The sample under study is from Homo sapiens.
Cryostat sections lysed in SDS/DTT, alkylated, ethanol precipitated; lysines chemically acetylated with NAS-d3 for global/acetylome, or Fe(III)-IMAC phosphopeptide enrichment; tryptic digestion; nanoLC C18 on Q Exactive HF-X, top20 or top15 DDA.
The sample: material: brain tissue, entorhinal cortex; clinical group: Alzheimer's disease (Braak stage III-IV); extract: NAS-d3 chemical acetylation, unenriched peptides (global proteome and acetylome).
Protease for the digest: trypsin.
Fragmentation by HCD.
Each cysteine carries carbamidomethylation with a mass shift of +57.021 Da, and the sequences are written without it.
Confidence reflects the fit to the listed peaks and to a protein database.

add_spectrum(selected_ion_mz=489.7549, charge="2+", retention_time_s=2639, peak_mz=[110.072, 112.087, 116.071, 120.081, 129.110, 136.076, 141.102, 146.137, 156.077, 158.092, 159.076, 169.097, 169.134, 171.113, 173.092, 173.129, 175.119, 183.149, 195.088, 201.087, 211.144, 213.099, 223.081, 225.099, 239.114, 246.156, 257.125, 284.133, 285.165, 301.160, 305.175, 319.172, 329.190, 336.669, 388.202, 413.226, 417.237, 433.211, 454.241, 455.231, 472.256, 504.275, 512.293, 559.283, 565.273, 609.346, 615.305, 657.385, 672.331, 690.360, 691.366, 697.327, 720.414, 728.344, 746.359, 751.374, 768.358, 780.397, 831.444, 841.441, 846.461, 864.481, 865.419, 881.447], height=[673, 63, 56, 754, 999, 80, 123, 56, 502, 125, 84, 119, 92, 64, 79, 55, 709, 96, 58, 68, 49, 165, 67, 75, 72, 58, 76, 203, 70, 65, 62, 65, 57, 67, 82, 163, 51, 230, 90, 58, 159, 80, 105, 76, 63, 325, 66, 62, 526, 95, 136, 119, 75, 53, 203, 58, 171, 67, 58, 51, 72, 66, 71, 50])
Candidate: IPADQGIAGH
Posterior probability: 99%
Monoisotopic mass: 977.4930 Da; Taxon: Homo sapiens; Stretches of unproven order: D4-Q5, G6-I7
What each peak is:
- 110.07: immonium H
- 156.08: y1
- 183.15: a2
- 195.09: y2-H2O
- 211.14: b2
- 213.10: y2
- 284.13: y3
- 433.21: y9²⁺
- 454.24: y5
- 697.33: y7
- 768.36: y8
- 865.42: y9